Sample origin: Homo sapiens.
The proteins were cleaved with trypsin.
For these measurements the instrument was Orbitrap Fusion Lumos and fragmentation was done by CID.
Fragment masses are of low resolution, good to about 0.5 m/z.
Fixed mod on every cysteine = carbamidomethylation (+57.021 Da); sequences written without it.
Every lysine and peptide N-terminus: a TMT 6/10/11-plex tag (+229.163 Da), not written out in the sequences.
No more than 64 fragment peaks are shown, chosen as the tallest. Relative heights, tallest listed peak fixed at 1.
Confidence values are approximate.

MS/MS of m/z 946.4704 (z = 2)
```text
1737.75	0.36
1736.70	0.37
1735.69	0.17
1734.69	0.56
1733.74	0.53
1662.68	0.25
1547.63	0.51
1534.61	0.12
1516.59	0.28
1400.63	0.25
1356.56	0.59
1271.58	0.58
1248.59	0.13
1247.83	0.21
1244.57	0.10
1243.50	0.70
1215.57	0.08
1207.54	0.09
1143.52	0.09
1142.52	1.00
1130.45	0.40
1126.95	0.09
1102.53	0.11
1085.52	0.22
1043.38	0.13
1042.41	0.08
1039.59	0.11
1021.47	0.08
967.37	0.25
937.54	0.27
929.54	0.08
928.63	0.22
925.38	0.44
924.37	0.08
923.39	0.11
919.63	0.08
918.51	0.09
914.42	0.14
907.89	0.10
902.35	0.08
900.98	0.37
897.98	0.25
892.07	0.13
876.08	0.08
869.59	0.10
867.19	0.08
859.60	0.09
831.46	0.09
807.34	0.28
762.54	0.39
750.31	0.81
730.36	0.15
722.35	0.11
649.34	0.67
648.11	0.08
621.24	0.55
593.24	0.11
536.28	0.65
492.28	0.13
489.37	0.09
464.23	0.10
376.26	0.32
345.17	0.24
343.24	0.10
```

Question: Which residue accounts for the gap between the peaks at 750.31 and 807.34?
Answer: Gap of 57.03 observed, consistent with residue mass 57.02 for glycine (G).

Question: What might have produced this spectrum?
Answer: DFEEGCYLLCK, confident

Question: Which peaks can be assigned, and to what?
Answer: b1 (345.17) | y1 (376.26) | a2 (464.23) | b2 (492.28) | y2 (536.28) | a3 (593.24) | b3 (621.24) | y3 (649.34) | a4 (722.35) | b4 (750.31) | y4 (762.54) | b5 (807.34) | y5 (925.38) | p-18^2+ (937.54) | b6 (967.37) | y6 (1085.52) | b7 (1130.45) | y7 (1142.52) | y7 M+1 (1143.52) | a8 (1215.57) | b8 (1243.50) | b8 M+1 (1244.57) | y8 (1271.58) | b9 (1356.56) | y9 (1400.63) | b10 (1516.59) | y10 (1547.63)

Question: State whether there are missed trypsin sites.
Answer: Missed cleavages: none.

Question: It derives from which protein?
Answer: Dihydroxyacetone phosphate acyltransferase (GNPAT, O15228), residues 535 to 545.

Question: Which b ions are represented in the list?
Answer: b1, b2, b3, b4, b5, b6, b7, b8, b9 and b10.